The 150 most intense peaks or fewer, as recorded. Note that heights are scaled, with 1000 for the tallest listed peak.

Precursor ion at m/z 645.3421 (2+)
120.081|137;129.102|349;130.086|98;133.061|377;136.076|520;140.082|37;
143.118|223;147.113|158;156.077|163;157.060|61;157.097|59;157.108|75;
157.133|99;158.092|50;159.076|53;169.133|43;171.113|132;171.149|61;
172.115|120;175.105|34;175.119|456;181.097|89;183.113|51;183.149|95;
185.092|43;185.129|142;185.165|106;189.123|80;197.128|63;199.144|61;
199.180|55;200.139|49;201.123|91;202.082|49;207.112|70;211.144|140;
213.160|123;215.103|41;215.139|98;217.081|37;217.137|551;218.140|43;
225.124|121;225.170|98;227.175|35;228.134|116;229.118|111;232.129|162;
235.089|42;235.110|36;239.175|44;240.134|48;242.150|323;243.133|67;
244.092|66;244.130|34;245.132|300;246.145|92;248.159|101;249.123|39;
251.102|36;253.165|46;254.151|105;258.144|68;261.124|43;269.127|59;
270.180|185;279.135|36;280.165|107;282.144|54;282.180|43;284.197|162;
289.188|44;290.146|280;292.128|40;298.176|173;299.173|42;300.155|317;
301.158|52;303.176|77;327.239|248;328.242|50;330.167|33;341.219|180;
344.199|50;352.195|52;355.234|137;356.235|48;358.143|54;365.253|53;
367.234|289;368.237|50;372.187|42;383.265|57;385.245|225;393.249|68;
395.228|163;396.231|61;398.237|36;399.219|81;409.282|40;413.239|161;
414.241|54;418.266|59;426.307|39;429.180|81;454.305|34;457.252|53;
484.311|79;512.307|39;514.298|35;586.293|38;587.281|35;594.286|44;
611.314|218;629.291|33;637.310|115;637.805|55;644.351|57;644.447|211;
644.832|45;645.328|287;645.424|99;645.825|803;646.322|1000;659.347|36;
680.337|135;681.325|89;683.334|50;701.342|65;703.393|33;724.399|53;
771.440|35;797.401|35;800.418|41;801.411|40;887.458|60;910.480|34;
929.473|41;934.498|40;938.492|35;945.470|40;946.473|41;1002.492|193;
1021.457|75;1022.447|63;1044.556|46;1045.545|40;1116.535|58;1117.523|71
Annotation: y1 133.061, y2 246.145, y6 703.393, y8 946.473, y9 1045.545, b2 245.132, b3 344.199, b5 587.281, b8 945.470, y2-H2O 228.134, y2-NH3 229.118, y7-H2O 800.418, y7-NH3 801.411, a2 217.137, a2 M+1 218.140
Best match: MLVQDKTEVLN (long shot)
Measured neutral mass: 1288.670 Da

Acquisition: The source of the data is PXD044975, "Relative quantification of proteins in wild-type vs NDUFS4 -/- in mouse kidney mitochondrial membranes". The sample comes from Mus musculus. Sample conditions: material: kidney mitochondrial membranes; genotype: wild type; health: healthy; time: age 4-5 weeks. enzyme=trypsin. Spectra from Q Exactive HF, fragmentation method HCD.